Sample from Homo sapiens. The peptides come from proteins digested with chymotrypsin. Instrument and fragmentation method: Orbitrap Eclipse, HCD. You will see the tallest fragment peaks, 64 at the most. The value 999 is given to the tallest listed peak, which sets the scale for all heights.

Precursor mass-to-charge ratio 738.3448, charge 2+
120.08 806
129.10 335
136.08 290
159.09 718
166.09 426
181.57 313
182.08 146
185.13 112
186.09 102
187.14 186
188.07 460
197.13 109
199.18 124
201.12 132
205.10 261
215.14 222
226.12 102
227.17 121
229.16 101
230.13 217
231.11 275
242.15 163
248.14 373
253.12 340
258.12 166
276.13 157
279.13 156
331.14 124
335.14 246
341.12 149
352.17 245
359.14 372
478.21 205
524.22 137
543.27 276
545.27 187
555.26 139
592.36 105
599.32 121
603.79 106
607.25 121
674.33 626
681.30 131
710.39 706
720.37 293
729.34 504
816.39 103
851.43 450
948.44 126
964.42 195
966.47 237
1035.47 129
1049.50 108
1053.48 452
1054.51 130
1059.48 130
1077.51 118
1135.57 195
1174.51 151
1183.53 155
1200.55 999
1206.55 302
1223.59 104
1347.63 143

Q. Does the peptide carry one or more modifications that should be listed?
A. The answer is no.

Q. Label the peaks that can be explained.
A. 166.09: y1; 253.12: y2; 851.43: y7; 1053.48: y9; 1200.55: y10; 1347.63: y11; 276.13: b2; 948.44: y8-H2O; 1035.47: y9-H2O; 1183.53: y10-NH3; 258.12: b2-H2O; 607.25: b5-H2O; 964.42: b8-NH3; 1077.51: b9-NH3; 1206.55: b10-NH3; 248.14: a2; 729.34: parent-H2O^2; 120.08: F immonium

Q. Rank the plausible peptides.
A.
* QFFSDARELESF (prob. 99%)

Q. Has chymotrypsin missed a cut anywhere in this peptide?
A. Cleavage was missed after F2, F3 and L9, for a total of 3.

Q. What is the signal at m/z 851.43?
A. For m/z 851.43, the assignment is y7: the last 7 residues (ARELESF), charge 1+.

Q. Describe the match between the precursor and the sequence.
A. That is an error of +1.5 ppm, since the calculated m/z is 738.3437.